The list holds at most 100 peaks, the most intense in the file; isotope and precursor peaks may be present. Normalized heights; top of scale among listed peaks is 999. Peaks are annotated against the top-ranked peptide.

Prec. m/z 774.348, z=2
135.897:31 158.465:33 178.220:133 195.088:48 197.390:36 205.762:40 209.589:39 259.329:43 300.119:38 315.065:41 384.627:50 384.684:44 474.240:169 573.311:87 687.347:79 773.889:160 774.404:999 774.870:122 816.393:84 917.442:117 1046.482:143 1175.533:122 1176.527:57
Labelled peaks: [(474.240, "y5+"), (1046.482, "y10+"), (1175.533, "y11+"), (917.442, "y9+"), (573.311, "y6+"), (816.393, "y8+"), (687.347, "y7+"), (1176.527, "y11+ 13C")]
Peptide: VSGEEETENVGGANR
Chance of being right: 0.99
Mods: none | Chemical formula: C60H98N20O28 | Explained intensity: 32% | Bond coverage: 7 of 14 | Taxon: Homo sapiens | Order taken from the database: V1-E4, G11-R15

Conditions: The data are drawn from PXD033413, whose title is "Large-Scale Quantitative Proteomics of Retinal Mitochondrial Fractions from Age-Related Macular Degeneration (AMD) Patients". The origin of the sample is Homo sapiens. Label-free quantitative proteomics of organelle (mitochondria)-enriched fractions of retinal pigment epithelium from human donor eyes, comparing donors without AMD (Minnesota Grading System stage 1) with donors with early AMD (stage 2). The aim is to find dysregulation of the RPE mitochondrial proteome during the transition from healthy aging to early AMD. Conditions of this sample: material: retinal pigment epithelium, organelle-enriched fraction; clinical group: no AMD (Minnesota Grading System stage 1). Digestion: trypsin. Acquisition was done on Orbitrap Fusion Lumos.